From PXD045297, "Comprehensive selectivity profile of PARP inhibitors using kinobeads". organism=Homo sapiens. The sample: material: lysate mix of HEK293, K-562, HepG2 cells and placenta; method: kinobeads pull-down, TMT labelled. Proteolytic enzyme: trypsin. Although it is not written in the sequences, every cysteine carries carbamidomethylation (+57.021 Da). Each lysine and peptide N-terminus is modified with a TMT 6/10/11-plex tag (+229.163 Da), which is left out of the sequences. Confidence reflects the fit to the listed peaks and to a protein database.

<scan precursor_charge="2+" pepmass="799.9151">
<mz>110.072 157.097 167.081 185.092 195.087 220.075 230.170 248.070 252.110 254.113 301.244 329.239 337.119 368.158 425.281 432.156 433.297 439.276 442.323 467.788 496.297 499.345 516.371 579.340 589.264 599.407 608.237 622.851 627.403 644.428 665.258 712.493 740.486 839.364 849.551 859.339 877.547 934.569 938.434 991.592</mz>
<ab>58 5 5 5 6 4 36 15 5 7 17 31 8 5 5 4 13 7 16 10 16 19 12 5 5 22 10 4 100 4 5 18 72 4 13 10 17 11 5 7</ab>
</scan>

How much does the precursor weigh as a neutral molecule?
1597.816 Da, the result of (m/z minus 1.00728) times 2.

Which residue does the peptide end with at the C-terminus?
The residue is alanine (A).

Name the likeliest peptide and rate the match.
VLGQLHGGPSSCSA
Confidence in the match: high
Competing matches: none in contention

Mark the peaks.
- imm. H, 110.072
- internal PS-CO, 157.097
- internal PS-H2O, 167.081
- internal PS, 185.092
- internal HG, 195.087
- internal SC-CO, 220.075
- intact tag, 230.170
- internal SC, 248.070
- internal HGG, 252.110
- a1, 301.244
- b1, 329.239
- y3, 337.119
- internal PSSC, 432.156
- b2, 442.323
- b7²⁺, 467.788
- b8²⁺, 496.297
- b3, 499.345
- b10-H2O²⁺, 579.340
- a4, 599.407
- y6, 608.237
- b11-H2O²⁺, 622.851
- b4, 627.403
- y7, 665.258
- a5, 712.493
- b5, 740.486
- a6, 849.551
- y9, 859.339
- b6, 877.547
- b7, 934.569
- b8, 991.592

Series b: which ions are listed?
b1, b2, b3, b4, b5, b6, b7 and b8.

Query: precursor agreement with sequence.
The theoretical m/z is 799.9115, which gives an error of +4.4 ppm.